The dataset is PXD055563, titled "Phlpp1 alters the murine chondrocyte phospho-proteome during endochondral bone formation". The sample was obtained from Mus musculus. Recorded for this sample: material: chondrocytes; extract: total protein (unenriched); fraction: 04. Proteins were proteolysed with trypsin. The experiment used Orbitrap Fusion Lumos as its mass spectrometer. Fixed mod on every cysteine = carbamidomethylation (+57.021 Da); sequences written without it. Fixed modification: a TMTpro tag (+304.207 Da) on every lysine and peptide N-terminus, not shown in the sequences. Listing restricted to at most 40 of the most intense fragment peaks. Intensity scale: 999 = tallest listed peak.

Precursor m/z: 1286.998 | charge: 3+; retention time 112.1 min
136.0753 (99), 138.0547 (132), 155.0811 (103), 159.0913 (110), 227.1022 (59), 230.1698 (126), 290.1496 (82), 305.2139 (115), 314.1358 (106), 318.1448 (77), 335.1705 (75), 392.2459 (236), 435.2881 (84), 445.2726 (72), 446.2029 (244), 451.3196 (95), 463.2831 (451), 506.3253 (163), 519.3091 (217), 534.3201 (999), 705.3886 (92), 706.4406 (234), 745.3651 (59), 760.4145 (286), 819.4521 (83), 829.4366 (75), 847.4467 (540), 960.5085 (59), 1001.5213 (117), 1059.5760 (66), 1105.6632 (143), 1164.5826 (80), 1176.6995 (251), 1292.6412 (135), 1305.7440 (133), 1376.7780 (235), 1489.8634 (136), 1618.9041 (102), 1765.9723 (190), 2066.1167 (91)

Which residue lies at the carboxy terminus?
Lysine [K].

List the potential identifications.
SAAPESPGYQWLSDGSGVFEIAEASGVRPGTK [0.99]

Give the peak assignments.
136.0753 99 imm Y
138.0547 132 ?
155.0811 103 internal PG
159.0913 110 imm W
227.1022 59 internal PE
230.1698 126 ?
290.1496 82 ?
305.2139 115 intact tag
314.1358 106 internal PES
318.1448 77 internal PGY
335.1705 75 ?
392.2459 236 b1
435.2881 84 a2
445.2726 72 b2-H2O
446.2029 244 internal PGYQ
451.3196 95 y1
463.2831 451 b2
506.3253 163 a3
519.3091 217 ?
534.3201 999 b3
705.3886 92 ?
706.4406 234 y4
745.3651 59 internal PGYQWL
760.4145 286 b5
819.4521 83 a6
829.4366 75 b6-H2O
847.4467 540 b6
960.5085 59 ?
1001.5213 117 b8
1059.5760 66 ?
1105.6632 143 y8
1164.5826 80 b9
1176.6995 251 y9
1292.6412 135 b10
1305.7440 133 y10
1376.7780 235 y11
1489.8634 136 y12
1618.9041 102 y13
1765.9723 190 y14
2066.1167 91 y18

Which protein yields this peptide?
Heat shock protein 75 kDa, mitochondrial (Trap1, Q9CQN1), residues 223 to 254.

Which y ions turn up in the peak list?
y1, y4, y8, y9, y10, y11, y12, y13, y14 and y18.

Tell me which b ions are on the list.
b1, b2, b3, b5, b6, b8, b9 and b10.